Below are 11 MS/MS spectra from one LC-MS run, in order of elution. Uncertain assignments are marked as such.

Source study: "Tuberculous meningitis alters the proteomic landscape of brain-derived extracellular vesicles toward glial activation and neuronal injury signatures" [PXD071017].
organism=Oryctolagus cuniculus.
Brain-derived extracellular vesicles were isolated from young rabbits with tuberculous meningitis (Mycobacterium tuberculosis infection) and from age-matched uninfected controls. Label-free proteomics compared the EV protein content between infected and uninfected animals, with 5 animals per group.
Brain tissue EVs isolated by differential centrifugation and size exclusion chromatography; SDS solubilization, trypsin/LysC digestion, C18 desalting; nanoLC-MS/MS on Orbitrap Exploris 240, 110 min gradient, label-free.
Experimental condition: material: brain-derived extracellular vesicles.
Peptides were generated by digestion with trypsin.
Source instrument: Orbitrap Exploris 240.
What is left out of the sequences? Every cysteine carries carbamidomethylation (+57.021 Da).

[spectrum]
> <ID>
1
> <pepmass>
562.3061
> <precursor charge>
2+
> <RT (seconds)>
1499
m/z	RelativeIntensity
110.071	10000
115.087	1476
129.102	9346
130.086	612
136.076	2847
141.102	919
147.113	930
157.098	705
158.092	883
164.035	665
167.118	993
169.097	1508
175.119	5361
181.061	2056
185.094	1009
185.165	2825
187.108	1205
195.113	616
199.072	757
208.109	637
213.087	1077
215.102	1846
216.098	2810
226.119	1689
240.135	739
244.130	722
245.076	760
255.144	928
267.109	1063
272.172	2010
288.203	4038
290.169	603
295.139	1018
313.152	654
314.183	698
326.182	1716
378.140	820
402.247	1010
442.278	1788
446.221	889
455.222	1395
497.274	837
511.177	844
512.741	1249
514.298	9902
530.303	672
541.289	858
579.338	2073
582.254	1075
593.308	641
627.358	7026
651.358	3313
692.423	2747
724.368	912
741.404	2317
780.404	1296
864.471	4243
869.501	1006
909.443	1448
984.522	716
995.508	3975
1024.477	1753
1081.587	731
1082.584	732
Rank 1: KMGDLHAVPR, firm, 99%
Marked peaks:
175.119 y1
272.172 y2
442.278 y4
579.338 y5
290.169 y5^2+
692.423 y6
864.471 y8
995.508 y9
158.092 y1-NH3
255.144 y2-NH3
110.071 imm. H

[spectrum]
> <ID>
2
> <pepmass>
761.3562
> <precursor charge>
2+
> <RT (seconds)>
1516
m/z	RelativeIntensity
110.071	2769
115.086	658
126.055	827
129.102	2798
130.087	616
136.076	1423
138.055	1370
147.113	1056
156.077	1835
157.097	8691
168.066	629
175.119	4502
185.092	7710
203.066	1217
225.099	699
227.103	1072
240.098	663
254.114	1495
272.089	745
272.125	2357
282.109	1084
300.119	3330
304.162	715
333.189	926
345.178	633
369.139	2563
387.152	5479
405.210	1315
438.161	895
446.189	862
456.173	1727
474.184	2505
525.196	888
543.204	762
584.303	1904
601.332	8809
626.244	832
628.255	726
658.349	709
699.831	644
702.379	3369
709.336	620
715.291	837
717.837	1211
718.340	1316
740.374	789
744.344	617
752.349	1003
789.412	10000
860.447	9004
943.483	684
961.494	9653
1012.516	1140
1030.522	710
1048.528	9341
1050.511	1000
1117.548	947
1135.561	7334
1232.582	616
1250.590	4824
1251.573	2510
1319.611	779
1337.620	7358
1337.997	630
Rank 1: SPSDSSTASTPVTER, firm, 99%
Marked peaks:
175.119 y1
304.162 y2
405.210 y3
601.332 y5
702.379 y6
789.412 y7
860.447 y8
961.494 y9
1048.528 y10
1135.561 y11
1250.590 y12
1337.620 y13
717.837 y14^2+
185.092 b2
272.125 b3
387.152 b4
474.184 b5
584.303 y5-NH3
943.483 y9-H2O
1030.522 y10-H2O
1117.548 y11-H2O
1232.582 y12-H2O
1319.611 y13-H2O
254.114 b3-H2O
369.139 b4-H2O
456.173 b5-H2O
543.204 b6-H2O
715.291 b8-H2O
157.097 a2
446.189 a5
752.349 precursor-H2O^2+
203.066 int SD
282.109 int PSD-H2O
300.119 int PSD
718.340 y14^2+ iso1

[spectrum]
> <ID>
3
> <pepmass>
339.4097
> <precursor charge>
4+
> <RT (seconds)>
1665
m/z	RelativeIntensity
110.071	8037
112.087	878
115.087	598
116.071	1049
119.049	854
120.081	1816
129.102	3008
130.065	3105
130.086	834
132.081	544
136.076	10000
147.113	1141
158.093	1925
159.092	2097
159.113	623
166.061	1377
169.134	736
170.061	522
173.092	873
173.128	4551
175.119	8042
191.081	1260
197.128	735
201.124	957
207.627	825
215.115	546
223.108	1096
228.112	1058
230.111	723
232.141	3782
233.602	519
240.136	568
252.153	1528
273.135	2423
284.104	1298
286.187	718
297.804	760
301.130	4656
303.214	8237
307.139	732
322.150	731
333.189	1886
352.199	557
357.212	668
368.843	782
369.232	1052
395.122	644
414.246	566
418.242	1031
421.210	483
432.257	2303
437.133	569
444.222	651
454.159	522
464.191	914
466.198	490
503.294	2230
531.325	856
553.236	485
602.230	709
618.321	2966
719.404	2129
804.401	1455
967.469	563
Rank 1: SYHYWDAEKR, firm, 99%
Marked peaks:
175.119 y1
303.214 y2
432.257 y3
503.294 y4
252.153 y4^2+
618.321 y5
804.401 y6
967.469 y7
368.843 y8^3+
158.093 y1-NH3
286.187 y2-NH3
414.246 y3-H2O
207.627 y3-H2O^2+
223.108 a2
273.135 int YH-CO
301.130 int YH
464.191 int YHY
110.071 imm. H
112.087 imm. R-NH3
136.076 imm. Y
159.092 imm. W

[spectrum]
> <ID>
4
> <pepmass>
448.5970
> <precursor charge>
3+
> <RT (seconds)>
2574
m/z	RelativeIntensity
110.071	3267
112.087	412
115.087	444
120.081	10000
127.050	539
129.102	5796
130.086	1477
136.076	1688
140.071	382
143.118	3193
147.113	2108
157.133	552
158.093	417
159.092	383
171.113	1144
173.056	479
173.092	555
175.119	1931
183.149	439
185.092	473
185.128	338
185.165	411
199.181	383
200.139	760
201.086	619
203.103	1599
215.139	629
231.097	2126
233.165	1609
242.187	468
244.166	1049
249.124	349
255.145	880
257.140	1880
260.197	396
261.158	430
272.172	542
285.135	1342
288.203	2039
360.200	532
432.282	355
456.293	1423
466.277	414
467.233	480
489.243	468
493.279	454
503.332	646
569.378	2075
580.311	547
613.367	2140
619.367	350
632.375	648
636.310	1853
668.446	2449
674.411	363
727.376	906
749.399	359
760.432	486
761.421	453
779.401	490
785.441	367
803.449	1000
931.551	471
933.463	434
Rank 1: VAELKEELATLK, firm, 99%
Marked peaks:
147.113 y1
260.197 y2
432.282 y4
674.411 y6
803.449 y7
931.551 y8
466.277 y8^2+
171.113 b2
129.102 y1-H2O
130.086 y1-NH3
242.187 y2-H2O
785.441 y7-H2O
143.118 a2

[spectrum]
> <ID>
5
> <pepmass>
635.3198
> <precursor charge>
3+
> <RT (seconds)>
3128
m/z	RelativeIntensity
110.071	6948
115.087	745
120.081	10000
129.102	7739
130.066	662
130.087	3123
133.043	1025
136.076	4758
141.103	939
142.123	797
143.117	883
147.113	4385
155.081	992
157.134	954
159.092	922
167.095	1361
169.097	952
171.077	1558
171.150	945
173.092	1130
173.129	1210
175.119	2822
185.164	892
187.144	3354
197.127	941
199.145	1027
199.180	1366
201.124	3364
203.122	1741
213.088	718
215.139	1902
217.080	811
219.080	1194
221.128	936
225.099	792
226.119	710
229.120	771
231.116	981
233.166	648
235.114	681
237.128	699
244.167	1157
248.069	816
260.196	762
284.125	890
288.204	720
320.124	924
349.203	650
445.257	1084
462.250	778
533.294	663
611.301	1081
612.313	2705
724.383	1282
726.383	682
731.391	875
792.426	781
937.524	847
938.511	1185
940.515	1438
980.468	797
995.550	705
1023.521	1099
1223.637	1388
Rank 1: ITFDGFPGEPDKELNPK, good, 90%
Marked peaks:
147.113 y1
244.167 y2
940.515 y8
1223.637 y11
612.313 y11^2+
215.139 b2
129.102 y1-H2O
130.087 y1-NH3
462.250 y8-NH3^2+
197.127 b2-H2O
187.144 a2
284.125 int PGE
320.124 int FDG
120.081 imm. F

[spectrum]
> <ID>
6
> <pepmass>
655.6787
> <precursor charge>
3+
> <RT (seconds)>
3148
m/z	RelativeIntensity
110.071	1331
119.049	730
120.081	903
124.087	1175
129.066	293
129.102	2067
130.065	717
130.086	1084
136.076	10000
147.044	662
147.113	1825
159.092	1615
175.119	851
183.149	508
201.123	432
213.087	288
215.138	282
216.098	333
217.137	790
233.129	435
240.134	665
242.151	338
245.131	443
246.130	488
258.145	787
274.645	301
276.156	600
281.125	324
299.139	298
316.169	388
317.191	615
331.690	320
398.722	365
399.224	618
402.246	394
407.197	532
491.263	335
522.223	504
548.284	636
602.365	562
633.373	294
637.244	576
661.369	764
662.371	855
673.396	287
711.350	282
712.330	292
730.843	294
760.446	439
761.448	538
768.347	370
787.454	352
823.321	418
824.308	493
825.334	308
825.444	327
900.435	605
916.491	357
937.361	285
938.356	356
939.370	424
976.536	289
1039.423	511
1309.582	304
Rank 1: GTVLCGPPPAVENASLVGAR, good, 90%
Marked peaks:
175.119 y1
402.246 y4
602.365 y6
673.396 y7
787.454 y8
916.491 y9
258.145 b3
240.134 b3-H2O

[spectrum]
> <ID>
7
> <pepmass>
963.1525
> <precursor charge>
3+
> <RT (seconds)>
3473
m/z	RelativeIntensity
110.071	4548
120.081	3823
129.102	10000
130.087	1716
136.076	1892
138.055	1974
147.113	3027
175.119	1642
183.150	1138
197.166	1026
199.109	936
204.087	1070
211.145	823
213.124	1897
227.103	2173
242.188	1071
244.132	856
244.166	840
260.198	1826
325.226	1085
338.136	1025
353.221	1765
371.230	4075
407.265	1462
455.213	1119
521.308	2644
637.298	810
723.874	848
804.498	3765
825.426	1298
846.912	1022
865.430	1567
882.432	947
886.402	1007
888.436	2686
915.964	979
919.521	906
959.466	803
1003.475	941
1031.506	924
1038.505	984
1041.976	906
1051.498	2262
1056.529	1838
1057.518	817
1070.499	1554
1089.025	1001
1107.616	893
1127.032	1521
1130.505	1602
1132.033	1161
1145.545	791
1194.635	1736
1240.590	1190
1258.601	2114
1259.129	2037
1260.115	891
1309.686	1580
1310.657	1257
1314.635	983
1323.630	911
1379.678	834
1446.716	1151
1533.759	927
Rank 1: LKEQILQTEQSYSSALEGMKM[+15.9949]ESLK, tentative, 40%; else LKEQILQTEQSYSSALEGM[+15.9949]KMESLK, speculative, 20%
Positional isomers that this scan does not fully resolve.
Marked peaks, taking the likeliest candidate:
147.113 y1
260.198 y2
882.432 y7
1259.129 y22^2+
1323.630 y23^2+
242.188 b2
371.230 b3
1314.635 b23^2+
129.102 y1-H2O
130.087 y1-NH3
865.430 y7-NH3
1051.498 y9-NH3
353.221 b3-H2O
1194.635 b10-NH3
338.136 int SYS
136.076 imm. Y

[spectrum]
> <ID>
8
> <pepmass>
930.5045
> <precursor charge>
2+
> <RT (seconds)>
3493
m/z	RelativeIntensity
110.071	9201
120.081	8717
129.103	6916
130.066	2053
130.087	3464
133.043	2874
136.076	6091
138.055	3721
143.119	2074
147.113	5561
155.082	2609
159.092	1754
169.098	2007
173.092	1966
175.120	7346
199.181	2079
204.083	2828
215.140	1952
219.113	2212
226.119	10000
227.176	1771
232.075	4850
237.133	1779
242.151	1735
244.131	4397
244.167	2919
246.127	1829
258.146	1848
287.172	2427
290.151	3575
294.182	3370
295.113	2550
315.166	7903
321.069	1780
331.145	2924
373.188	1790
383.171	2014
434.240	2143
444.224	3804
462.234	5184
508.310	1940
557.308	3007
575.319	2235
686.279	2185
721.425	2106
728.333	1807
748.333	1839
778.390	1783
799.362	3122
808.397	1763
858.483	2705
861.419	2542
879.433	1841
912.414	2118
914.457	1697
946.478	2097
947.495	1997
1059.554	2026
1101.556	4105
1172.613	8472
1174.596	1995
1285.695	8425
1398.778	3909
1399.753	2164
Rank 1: ATAAFILANEHNVTLFK, firm, 99%
Marked peaks:
147.113 y1
294.182 y2
508.310 y4
721.425 y6
858.483 y7
1101.556 y9
1172.613 y10
1285.695 y11
1398.778 y12
173.092 b2
244.131 b3
315.166 b4
462.234 b5
575.319 b6
129.103 y1-H2O
130.087 y1-NH3
155.082 b2-H2O
226.119 b3-H2O
444.224 b5-H2O
557.308 b6-H2O
287.172 a4
434.240 a5
199.181 int IL-CO
215.140 int TL
219.113 int AF
227.176 int IL
290.151 int AAF
110.071 imm. H
120.081 imm. F

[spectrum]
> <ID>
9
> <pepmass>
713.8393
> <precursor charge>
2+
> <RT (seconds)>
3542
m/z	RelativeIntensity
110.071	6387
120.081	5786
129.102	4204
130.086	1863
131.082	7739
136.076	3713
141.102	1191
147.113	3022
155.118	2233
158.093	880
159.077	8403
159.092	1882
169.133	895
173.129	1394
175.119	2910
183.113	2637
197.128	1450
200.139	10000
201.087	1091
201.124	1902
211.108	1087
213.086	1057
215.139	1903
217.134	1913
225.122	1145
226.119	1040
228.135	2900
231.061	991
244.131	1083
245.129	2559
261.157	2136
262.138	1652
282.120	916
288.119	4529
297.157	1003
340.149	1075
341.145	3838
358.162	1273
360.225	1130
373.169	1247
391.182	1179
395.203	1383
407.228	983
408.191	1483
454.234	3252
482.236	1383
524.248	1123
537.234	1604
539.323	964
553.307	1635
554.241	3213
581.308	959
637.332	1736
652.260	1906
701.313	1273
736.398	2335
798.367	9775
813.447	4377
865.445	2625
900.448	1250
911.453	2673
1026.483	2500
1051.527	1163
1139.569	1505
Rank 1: SAELDLPFYEDK, firm, 99%
Marked peaks:
147.113 y1
262.138 y2
391.182 y3
554.241 y4
701.313 y5
798.367 y6
911.453 y7
1026.483 y8
1139.569 y9
159.077 b2
288.119 b3
129.102 y1-H2O
130.086 y1-NH3
244.131 y2-H2O
373.169 y3-H2O
131.082 a2
340.149 int ELD-H2O
358.162 int ELD
408.191 int PFY
537.234 int PFYE
652.260 int PFYED
120.081 imm. F
136.076 imm. Y
Another precursor seems to contribute: DDGSWEVIEGYR (2+, m/z 713.32): y1 175.119, b2 231.061, y3 395.203, y4 524.248, y5 637.332, y6 736.398, y7 865.445, y8 1051.527

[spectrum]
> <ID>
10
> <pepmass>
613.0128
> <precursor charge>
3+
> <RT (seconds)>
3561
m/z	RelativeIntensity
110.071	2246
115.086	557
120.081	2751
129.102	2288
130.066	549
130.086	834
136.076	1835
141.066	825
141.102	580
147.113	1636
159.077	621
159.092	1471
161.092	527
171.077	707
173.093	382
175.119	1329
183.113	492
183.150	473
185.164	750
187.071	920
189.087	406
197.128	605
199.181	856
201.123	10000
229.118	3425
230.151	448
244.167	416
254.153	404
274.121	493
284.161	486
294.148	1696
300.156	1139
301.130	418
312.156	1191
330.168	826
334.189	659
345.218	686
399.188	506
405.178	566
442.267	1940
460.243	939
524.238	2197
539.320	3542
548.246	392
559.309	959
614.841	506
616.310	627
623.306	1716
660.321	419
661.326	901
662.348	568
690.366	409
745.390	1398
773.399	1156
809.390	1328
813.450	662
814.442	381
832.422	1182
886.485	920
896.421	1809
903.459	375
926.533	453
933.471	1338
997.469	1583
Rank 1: ADIIPVHYYLIPPPTK, good, 90%
Marked peaks:
147.113 y1
345.218 y3
442.267 y4
539.320 y5
614.841 y10^2+
187.071 b2
300.156 b3
129.102 y1-H2O
130.086 y1-NH3
230.151 y2-H2O
159.077 a2
334.189 int PVH
773.399 int PVHYYL
110.071 imm. H
136.076 imm. Y
Another precursor seems to contribute: DLTSWVTEM[+15.9949]K (2+, m/z 613.29): b2 229.118, y2 294.148, b3 330.168, y4 524.238, y5 623.306, y6 809.390, y7 896.421, y8 997.469

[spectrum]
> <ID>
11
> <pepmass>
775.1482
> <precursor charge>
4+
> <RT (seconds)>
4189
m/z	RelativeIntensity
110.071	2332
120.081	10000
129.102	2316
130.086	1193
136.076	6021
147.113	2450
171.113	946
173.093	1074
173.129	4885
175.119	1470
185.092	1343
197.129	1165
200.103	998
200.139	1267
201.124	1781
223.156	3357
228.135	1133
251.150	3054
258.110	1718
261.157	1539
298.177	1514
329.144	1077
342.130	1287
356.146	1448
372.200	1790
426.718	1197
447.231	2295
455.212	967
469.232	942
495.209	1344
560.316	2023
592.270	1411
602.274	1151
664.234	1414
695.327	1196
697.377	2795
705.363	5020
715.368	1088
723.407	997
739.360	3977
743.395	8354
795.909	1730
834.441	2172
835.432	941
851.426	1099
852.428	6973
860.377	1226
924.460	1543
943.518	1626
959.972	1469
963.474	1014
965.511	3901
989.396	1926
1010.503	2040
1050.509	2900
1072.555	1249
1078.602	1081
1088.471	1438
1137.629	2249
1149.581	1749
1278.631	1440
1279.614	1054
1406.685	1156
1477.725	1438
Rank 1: HIPDEIFLLTAEQIAQEVSEHHLSQGR, firm, 99%
Marked peaks:
175.119 y1
447.231 y4
560.316 y5
697.377 y6
834.441 y7
963.474 y8
1050.509 y9
1149.581 y10
1278.631 y11
1406.685 y12
1477.725 y13
739.360 y13^2+
795.909 y14^2+
924.460 y16^2+
959.972 y17^2+
1010.503 y18^2+
251.150 b2
592.270 b5
705.363 b6
852.428 b7
426.718 b7^2+
965.511 b8
1078.602 b9
695.327 y12-NH3^2+
851.426 y15-NH3^2+
223.156 a2
173.093 int TA
173.129 int LS-CO
200.103 int AQ
201.124 int LS
258.110 int EQ
342.130 int PDE
455.212 int IPDE
715.368 int PDEIFL
110.071 imm. H
120.081 imm. F